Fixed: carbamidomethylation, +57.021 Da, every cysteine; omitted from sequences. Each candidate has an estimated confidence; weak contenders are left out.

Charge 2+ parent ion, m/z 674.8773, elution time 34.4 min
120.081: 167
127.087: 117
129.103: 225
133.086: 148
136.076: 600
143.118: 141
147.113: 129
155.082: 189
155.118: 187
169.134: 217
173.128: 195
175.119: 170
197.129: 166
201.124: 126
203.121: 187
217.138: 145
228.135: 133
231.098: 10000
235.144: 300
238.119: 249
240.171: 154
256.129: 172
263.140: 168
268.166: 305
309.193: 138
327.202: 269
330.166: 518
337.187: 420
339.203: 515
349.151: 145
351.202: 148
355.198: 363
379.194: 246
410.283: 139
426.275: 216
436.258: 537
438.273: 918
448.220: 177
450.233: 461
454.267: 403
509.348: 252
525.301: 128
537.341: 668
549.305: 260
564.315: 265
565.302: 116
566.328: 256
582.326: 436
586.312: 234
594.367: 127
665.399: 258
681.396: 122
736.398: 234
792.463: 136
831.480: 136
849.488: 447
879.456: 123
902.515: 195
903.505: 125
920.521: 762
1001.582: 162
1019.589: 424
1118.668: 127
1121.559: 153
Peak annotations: 231.098 -> y2; 330.166 -> y3; 155.082 -> b2; 256.129 -> b3; 355.198 -> b4; 454.267 -> b5; 582.326 -> b6; 736.398 -> b8; 849.488 -> b9; 920.521 -> b10; 1019.589 -> b11; 1118.668 -> b12; 238.119 -> b3-H2O; 337.187 -> b4-H2O; 436.258 -> b5-H2O; 564.315 -> b6-H2O; 565.302 -> b6-NH3; 831.480 -> b9-H2O; 902.515 -> b10-H2O; 1001.582 -> b11-H2O; 127.087 -> a2; 228.135 -> a3; 327.202 -> a4; 426.275 -> a5; 169.134 -> internal-VP-CO; 173.128 -> internal-TV-CO; 197.129 -> internal-VP; 201.124 -> internal-TV; 268.166 -> internal-PGI; 339.203 -> internal-PGIA; 438.273 -> internal-PGIAV; 525.301 -> internal-PTVVQ; 537.341 -> internal-PGIAVV
Hits: {"GPTVVQPGIAVVPD": "very high"}
PTMs: none; Molecular formula: C61H101N15O19; Precursor error: +0.2 ppm; Share of listed intensity explained: 76%; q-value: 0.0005; Precursor neutral mass: 1347.740 Da; Stretches of unproven order: G1-P2, P7-G8, P13-D14

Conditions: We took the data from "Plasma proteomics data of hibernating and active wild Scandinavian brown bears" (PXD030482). The sample originates from Ursus arctos arctos. Plasma proteomics of wild subadult Scandinavian brown bears sampled during hibernation (winter) and in the active state (summer). Paired winter and summer samples from the same bears allow identification of proteins linked to hibernation physiology. Cleavage enzyme: trypsin. The instrument in this experiment was Q Exactive HF; ions were fragmented by HCD.